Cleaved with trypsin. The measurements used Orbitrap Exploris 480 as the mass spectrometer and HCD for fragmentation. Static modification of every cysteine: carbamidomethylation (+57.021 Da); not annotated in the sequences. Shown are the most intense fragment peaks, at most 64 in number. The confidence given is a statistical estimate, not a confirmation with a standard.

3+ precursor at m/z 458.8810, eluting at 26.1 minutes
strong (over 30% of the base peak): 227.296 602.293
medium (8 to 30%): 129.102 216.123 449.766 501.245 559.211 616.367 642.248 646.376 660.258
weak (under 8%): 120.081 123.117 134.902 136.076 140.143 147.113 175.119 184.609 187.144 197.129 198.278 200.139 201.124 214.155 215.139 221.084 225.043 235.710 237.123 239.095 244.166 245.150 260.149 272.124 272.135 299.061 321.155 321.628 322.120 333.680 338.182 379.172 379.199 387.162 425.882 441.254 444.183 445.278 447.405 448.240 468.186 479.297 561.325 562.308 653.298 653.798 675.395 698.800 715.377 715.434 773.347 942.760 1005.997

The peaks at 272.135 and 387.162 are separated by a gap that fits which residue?
The distance between the peaks is 115.027, which fits the residue mass of aspartate (D), 115.027.

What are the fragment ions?
136.076,immonium Y
175.119,y1
272.135,b2
321.155,y2-NH3
321.628,b6-H2O++
322.120,b6-NH3++
338.182,y2
387.162,b3
444.183,b4
501.245,y3
559.211,b5
602.293,y4
642.248,b6-H2O
660.258,b6
715.377,y5
773.347,b7

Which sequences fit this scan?
1) DRDGN[Deamidated]TLTYYR (0.99)